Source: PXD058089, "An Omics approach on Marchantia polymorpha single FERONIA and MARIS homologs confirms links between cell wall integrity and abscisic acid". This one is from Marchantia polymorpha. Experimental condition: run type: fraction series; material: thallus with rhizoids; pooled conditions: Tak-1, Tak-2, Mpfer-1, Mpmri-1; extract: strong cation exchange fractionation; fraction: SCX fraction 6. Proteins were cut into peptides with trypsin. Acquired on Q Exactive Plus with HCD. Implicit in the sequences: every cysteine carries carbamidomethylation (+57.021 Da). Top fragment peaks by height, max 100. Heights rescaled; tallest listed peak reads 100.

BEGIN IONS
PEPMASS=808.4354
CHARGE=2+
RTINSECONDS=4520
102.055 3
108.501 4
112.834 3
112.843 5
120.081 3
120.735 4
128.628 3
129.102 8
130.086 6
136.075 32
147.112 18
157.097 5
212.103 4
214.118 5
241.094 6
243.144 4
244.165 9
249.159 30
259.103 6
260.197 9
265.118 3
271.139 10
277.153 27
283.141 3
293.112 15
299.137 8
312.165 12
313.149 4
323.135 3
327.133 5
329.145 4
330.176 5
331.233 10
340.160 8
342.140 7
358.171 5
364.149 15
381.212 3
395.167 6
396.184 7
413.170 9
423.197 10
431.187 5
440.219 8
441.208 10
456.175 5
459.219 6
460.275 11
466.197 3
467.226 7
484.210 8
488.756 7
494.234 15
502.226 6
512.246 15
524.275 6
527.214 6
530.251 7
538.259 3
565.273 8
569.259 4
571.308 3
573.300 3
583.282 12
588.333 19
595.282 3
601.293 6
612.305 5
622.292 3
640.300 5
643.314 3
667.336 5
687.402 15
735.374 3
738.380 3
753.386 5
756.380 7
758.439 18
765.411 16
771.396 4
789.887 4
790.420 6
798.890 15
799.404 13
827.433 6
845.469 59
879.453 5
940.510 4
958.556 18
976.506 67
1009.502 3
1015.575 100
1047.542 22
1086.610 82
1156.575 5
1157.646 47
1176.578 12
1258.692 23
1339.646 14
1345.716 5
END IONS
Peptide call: VGGGSTAAGLSAVQEAIK (confidence 99%)
Modifications: none
Elemental formula: C68H118N20O25
Precursor error: -0.9 ppm
Bonds covered: 16 of 17
Source protein: CSN8/PSMD8/EIF3K domain-containing protein (AXG93_48s1030, A0A176VXY0)
Protein positions: 9-26
Observed mass: 1614.856 Da
Stretches of unproven order: V1-G2
Peak assignments:
imm E 102.055
a2 129.102
y1-NH3 130.086
y1 147.112
b2 157.097
b3 214.118
a4 243.144
GGGS internal 259.103
y2 260.197
b4 271.139
QEA internal 329.145
a5 330.176
y3 331.233
b5-H2O 340.160
b5 358.171
b6-H2O 441.208
b6 459.219
y4 460.275
b7-H2O 512.246
b7 530.251
y5-NH3 571.308
a8 573.300
b8-H2O 583.282
y5 588.333
b8 601.293
b9-H2O 640.300
y6 687.402
b10-H2O 753.386
y7 758.439
b10 771.396
y8 845.469
y9 958.556
y10 1015.575
y11 1086.610
y12 1157.646
y13 1258.692
b16-NH3 1339.646
y14 1345.716
Likely co-fragmented peptide: LYYEAPNPSSLAYK [z=2] - b2 277.153, y3 381.212, b3 440.219, b4 569.259, y7 765.411, y8 879.453, y9 976.506, y10 1047.542, y11 1176.578